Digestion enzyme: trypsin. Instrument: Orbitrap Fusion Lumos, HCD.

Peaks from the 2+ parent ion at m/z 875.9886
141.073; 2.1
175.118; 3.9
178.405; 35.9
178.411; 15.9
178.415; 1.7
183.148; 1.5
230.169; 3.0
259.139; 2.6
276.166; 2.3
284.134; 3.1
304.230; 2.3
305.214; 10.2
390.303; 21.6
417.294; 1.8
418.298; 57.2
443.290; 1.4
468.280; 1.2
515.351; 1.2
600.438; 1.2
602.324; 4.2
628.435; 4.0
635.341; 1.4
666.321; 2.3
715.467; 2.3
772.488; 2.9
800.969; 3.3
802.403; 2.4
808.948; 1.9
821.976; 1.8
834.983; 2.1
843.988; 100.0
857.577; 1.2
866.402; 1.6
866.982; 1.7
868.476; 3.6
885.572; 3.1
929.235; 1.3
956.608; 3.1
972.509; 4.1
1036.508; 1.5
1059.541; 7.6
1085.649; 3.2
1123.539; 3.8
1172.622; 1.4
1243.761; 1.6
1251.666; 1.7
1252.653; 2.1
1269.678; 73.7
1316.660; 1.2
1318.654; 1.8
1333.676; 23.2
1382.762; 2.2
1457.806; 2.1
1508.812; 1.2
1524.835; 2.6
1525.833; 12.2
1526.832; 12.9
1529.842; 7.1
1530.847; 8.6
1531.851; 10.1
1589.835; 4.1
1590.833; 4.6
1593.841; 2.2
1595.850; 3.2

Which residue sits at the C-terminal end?
Residue: arginine (R).

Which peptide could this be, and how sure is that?
(tmtpro)-LPLSGLAESVGM(ox)TR
Confidence: 0.99

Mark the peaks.
y1 = 175.118, y2-NH3 = 259.139, y2 = 276.166, whole tag = 305.214, a1 = 390.303, b1 = 418.298, int. PLSGL = 468.280, b2 = 515.351, a3 = 600.438, y6-CH4SO = 602.324, b3 = 628.435, y6 = 666.321, b4 = 715.467, b5 = 772.488, y8-CH4SO = 802.403, precursor-CH4SO²⁺ = 843.988, a6 = 857.577, y8 = 866.402, precursor-H2O²⁺ = 866.982, b6 = 885.572, b7 = 956.608, y10-CH4SO = 972.509, y10 = 1036.508, y11-CH4SO = 1059.541, b8 = 1085.649, y11 = 1123.539, y12-CH4SO = 1172.622, y13-CH4SO = 1269.678, y13-NH3 = 1316.660, y13 = 1333.676, b12-H2O = 1457.806

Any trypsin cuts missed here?
Count: 0.

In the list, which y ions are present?
y1, y2, y6, y8, y10, y11 and y13.

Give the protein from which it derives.
Centrosomal protein of 85 kDa (CEP85, Q6P2H3), residues 118 to 131.